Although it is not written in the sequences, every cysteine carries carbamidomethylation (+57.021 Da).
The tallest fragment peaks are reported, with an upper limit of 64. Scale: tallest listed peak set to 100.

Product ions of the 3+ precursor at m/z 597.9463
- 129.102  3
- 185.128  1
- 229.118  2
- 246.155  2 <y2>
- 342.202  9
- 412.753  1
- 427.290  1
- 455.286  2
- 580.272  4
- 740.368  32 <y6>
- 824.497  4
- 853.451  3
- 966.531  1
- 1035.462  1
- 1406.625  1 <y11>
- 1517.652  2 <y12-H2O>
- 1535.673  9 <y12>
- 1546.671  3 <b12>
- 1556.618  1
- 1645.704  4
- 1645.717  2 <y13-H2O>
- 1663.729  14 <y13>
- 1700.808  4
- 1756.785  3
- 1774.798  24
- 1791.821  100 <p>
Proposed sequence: KQELEEICHDLEAR, carrying a sodium ion in place of a proton (+21.982 Da) at an undetermined site, 40%
Neutral mass: 1790.817 Da

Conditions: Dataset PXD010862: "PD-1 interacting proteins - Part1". The origin of the sample is Mus musculus. Experimental condition: material: CD4+ effector T cells; extract: Strep-Tactin affinity purification of PD-1 complexes. Enzymatic digestion was performed using trypsin. Spectra were acquired on Orbitrap Fusion Lumos. Fragment m/z values are singly charged equivalents where a charge could be assigned, and as recorded otherwise.